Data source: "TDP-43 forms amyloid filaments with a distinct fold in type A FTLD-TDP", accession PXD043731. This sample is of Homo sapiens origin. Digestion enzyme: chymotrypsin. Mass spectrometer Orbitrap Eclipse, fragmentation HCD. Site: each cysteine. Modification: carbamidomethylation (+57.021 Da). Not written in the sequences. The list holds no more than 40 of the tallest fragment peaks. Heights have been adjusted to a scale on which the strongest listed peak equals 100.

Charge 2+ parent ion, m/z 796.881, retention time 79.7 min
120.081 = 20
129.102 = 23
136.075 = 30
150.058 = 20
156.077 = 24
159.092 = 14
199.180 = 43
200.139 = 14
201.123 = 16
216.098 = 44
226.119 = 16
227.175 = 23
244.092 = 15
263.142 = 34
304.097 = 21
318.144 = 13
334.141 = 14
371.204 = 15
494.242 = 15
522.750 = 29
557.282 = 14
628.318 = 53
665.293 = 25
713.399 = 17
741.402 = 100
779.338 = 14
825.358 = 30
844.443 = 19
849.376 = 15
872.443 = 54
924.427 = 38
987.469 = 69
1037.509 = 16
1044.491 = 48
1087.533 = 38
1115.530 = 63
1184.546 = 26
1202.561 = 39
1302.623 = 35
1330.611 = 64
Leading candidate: RGTAGNALMDGASQLM
Reliability: 0.99
Lower-ranked matches: none
Modifications: none
Elemental formula: C63H109N21O23S2
Calculated monoisotopic mass: 1591.7447 Da
Matched intensity: 67%
Bond coverage: 10 of 15
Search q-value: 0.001
From protein: Fibrinogen beta chain (FGB, P02675)
Residues: 376-391
Measured neutral mass: 1591.747 Da
Termini: one end was not made by the enzyme
Peak annotations: {"150.058": "y1", "263.142": "y2", "557.282": "b6", "628.318": "b7", "741.402": "b8", "371.204": "b8^2+", "872.443": "b9", "987.469": "b10", "494.242": "b10^2+", "1044.491": "b11", "522.750": "b11^2+", "1115.530": "b12", "1202.561": "b13", "1330.611": "b14", "1184.546": "b13-H2O", "844.443": "a9", "1087.533": "a12", "1302.623": "a14", "216.098": "internal SQ", "244.092": "internal DGA", "304.097": "internal MDG"}